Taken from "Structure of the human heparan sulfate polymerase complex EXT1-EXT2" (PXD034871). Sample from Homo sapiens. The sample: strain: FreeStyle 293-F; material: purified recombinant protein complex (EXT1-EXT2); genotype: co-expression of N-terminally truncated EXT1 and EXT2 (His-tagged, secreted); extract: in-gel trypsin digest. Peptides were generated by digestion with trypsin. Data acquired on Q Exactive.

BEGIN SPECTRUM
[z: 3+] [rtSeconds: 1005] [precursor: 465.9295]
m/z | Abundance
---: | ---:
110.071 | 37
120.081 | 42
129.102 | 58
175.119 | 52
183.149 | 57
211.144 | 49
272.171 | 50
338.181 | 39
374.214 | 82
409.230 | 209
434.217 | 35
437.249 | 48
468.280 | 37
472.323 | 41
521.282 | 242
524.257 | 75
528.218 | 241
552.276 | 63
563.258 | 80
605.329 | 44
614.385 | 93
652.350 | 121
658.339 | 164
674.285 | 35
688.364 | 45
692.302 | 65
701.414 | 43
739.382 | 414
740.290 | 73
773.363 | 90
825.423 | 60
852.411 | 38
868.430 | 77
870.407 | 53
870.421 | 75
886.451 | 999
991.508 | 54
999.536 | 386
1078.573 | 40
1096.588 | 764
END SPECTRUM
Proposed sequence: VSIPLFSKDHPR
P(correct): 99%
Could also be: nothing close
Chemical formula: C64H102N18O17 | Explained intensity: 63% | Bonds covered: 9 of 11 | Source protein: Exostosin-1 (EXT1, Q16394) | Protein positions: 232-243 | Neutral mass: 1394.767 Da | Cleavage: one end was not made by the enzyme
Assigned peaks:
mz,ion
110.071,immonium H
120.081,immonium F
175.119,y1
183.149,IP-CO internal
211.144,IP internal
272.171,y2
409.230,y3
524.257,y4
652.350,y5
688.364,PLFSKD internal
739.382,y6
886.451,y7
999.536,y8
1078.573,y9-H2O
1096.588,y9